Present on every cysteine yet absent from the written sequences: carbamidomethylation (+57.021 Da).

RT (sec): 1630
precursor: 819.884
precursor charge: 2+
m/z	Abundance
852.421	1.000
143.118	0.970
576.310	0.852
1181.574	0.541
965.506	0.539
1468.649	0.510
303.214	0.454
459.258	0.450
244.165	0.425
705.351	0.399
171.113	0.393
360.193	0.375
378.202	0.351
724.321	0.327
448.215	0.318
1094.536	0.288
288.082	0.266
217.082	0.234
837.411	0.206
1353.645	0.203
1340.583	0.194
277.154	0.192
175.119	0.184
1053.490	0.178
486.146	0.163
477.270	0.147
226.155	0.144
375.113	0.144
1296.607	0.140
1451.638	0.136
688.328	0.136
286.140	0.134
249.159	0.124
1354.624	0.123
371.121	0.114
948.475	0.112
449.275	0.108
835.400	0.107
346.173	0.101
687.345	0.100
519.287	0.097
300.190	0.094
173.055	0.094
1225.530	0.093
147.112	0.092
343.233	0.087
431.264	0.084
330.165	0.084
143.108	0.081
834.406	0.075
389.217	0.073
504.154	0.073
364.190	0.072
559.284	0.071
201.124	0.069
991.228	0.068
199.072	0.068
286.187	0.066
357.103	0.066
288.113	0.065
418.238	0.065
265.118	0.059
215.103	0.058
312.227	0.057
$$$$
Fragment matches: 147.112: y1 +K | 303.214: y2 +R | 418.238: y3 +D | 519.287: y4 +T | 576.310: y5 +G | 705.351: y6 +E | 852.421: y7 +F | 965.506: y8 +L | 1094.536: y9 +E | 1181.574: y10 +S | 1296.607: y11 +D | 1468.649: y13 +DG | 171.113: b2 +AV | 286.140: b3 +D | 286.187: y2-NH3 | 559.284: y5-NH3 | 687.345: y6-H2O | 688.328: y6-NH3 | 834.406: y7-H2O | 835.400: y7-NH3 | 948.475: y8-NH3 | 1451.638: y13-NH3 | 143.118: a2 | 173.055: int(DG) | 199.072: int(SE-H2O) | 215.103: int(VD) | 217.082: int(SE) | 288.082: int(DGD) | 330.165: int(SEL) | 375.113: int(DGDS)
Shortlist:
- AVDGDSELFEGTDRK [99%]
Molecular formula: C68H107N19O28
Backbone bonds with an ion: 13 of 14
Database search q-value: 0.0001
Protein's organism: Madurella mycetomatis
Precursor neutral mass: 1637.753 Da
Order not shown by the fragments: A1-V2

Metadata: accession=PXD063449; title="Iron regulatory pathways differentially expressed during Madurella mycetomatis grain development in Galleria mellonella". The sample under study is from Madurella mycetomatis. Proteolytic enzyme: trypsin. Instrument: Q Exactive (fragmentation by HCD).